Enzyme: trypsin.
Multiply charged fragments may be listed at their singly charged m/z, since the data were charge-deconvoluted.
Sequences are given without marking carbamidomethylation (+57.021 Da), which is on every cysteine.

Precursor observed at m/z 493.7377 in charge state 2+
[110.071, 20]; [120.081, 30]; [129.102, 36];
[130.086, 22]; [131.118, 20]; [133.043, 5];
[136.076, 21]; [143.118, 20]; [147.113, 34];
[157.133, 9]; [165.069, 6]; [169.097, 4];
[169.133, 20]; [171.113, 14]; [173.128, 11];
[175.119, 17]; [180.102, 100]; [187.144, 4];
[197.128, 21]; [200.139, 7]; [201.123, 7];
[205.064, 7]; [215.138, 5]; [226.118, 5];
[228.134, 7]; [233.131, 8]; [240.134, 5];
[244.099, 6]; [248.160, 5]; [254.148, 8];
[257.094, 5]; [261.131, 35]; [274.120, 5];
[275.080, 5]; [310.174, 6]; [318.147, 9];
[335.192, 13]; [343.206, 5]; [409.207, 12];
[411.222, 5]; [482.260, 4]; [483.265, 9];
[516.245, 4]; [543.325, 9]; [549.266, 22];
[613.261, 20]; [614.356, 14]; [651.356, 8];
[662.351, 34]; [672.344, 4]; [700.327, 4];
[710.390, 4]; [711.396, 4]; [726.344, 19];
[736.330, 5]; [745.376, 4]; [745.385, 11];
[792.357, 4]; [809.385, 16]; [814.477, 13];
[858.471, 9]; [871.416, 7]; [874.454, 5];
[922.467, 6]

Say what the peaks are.
ion	m/z
imm F	120.081
y(1)-H2O	129.102
y(1)-NH3	130.086
y(1)	147.113
b(2)-CH4SO	197.128
a(2)	233.131
b(2)	261.131
int. M[Oxidation]IG	318.147
y(3)	409.207
y(5)-CH4SO	549.266
y(5)	613.261
y(6)-CH4SO	662.351
y(6)	726.344
y(7)-CH4SO	809.385

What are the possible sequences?
LM[Oxidation]IGM[Oxidation]FDK (probable, 85%); or LM[Oxidation]LGM[Oxidation]FDK (outside chance, 15%)

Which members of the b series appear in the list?
b2.

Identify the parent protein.
SFRICE_009513 (SFRICE_009513, A0A2H1W9I2, Spodoptera frugiperda), residues 835 to 842 (shared; other genes: 5).

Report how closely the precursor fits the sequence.
Calculation gives m/z 493.7379, hence an error of -0.4 ppm.